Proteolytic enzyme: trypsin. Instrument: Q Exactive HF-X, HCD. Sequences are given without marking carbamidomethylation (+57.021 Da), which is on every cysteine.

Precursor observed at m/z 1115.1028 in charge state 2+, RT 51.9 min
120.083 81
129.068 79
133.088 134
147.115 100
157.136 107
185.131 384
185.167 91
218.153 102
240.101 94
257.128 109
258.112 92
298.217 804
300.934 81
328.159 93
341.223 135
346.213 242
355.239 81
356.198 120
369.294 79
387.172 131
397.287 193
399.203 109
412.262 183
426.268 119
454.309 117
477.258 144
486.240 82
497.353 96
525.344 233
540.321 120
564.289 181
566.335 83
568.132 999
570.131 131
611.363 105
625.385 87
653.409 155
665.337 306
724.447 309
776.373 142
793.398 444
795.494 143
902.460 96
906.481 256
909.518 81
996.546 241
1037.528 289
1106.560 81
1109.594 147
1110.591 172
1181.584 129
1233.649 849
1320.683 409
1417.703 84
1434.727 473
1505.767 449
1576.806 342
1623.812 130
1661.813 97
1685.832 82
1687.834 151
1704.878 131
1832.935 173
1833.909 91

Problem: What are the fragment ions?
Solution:
| m/z | ion |
|---|---|
| 147.115 | y1 +K |
| 218.153 | y2 +A |
| 346.213 | y4 +GA |
| 477.258 | y5 +M |
| 564.289 | y6 +S |
| 665.337 | y7 +T |
| 793.398 | y8 +Q |
| 906.481 | y9 +I |
| 1037.528 | y10 +M |
| 1233.649 | y12 +PV |
| 1320.683 | y13 +S |
| 1434.727 | y14 +N |
| 1505.767 | y15 +A |
| 1576.806 | y16 +A |
| 1704.878 | y17 +Q |
| 1832.935 | y19 +GA |
| 185.131 | b2 +AI |
| 298.217 | b3 +L |
| 397.287 | b4 +V |
| 454.309 | b5 +G |
| 525.344 | b6 +A |
| 653.409 | b7 +Q |
| 724.447 | b8 +A |
| 776.373 | y8-17 |
| 1417.703 | y14-17 |
| 1687.834 | y17-17 |
| 157.136 | a2 |
| 369.294 | a4 |
| 497.353 | a6 |
| 129.068 | int GA |
| 257.128 | int GAQ |
| 341.223 | int LVGA |
| 356.198 | int VGAQ |

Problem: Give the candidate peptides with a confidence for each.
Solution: AILVGAQAANSPVMIQTSMGAAK
Chance of being right: 0.99

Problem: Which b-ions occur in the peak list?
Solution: b2, b3, b4, b5, b6, b7 and b8.

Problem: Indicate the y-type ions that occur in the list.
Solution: y1, y2, y4, y5, y6, y7, y8, y9, y10, y12, y13, y14, y15, y16, y17 and y19.

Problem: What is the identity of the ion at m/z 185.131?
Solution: The ion b2 gives the peak at m/z 185.131; it corresponds to the first 2 residues (AI), charge 1+.